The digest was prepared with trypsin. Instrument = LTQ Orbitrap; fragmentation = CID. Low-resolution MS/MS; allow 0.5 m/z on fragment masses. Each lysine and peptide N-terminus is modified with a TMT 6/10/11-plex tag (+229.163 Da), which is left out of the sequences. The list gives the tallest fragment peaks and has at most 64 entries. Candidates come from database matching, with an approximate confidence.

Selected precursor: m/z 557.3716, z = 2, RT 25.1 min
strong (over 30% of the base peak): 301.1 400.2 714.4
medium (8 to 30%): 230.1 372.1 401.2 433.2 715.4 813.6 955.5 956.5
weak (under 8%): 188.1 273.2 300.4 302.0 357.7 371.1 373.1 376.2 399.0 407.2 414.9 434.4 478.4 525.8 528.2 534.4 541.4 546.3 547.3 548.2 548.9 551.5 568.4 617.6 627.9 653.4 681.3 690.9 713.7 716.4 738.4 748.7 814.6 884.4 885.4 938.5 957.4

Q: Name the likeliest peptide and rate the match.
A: AVPALGK, probability 0.99

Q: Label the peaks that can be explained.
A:
* 273.2 = a1
* 301.1 = b1
* 357.7 = y5(2+)
* 372.1 = a2
* 376.2 = y1
* 400.2 = b2
* 401.2 = b2 iso1
* 433.2 = y2
* 434.4 = y2 iso1
* 546.3 = y3
* 547.3 = y3 iso1
* 548.2 = p-H2O(2+)
* 568.4 = b4
* 681.3 = b5
* 714.4 = y5
* 715.4 = y5 iso1
* 738.4 = b6
* 813.6 = y6
* 814.6 = y6 iso1

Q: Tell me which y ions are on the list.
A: y1, y2, y3, y5 and y6.

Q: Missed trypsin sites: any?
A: Missed sites: 0.

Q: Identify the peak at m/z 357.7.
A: Assignment for m/z 357.7: y5(2+), i.e. the last 5 residues (PALGK), charge 2+.

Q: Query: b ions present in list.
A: b1, b2, b4, b5 and b6.